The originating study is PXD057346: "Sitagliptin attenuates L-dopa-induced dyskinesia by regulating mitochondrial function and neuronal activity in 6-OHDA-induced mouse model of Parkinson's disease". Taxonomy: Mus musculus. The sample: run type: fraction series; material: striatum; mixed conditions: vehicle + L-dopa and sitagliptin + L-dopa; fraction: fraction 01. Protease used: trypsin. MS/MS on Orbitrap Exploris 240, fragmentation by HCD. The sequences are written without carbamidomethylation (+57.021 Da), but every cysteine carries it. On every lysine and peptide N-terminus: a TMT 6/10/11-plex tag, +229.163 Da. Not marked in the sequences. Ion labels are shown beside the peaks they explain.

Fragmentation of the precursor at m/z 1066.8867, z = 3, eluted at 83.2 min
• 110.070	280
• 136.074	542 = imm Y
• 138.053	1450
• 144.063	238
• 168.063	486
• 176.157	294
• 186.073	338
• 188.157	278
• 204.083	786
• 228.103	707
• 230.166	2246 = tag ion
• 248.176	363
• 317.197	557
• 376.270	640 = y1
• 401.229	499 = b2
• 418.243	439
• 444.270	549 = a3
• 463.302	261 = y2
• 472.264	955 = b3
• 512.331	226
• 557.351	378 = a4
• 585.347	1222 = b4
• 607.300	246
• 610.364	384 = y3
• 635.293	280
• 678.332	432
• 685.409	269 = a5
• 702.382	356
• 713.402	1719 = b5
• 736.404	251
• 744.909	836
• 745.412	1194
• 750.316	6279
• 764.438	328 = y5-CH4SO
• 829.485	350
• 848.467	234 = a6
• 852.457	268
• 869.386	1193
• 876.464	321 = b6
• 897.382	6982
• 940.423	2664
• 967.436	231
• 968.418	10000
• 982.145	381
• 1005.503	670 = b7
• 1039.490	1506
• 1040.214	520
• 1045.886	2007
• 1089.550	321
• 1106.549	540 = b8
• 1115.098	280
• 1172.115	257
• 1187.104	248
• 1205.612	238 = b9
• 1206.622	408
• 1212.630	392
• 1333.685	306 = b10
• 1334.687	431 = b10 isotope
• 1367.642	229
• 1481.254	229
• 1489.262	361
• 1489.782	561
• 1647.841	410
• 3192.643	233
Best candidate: GNALQYETVQVVDSGPVLRDM(ox)AFSK
Match confidence: highly likely
Modifications: oxidation on M21 | Molecular formula: C135[13C]8H230N34[15N]2O44S | Backbone bonds with an ion: 12 of 24 | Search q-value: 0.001 | Protein: Plexin-A4 (Plxna4, Q80UG2) | Residues: 464-488 | Order taken from the database: G1-N2, V11-A22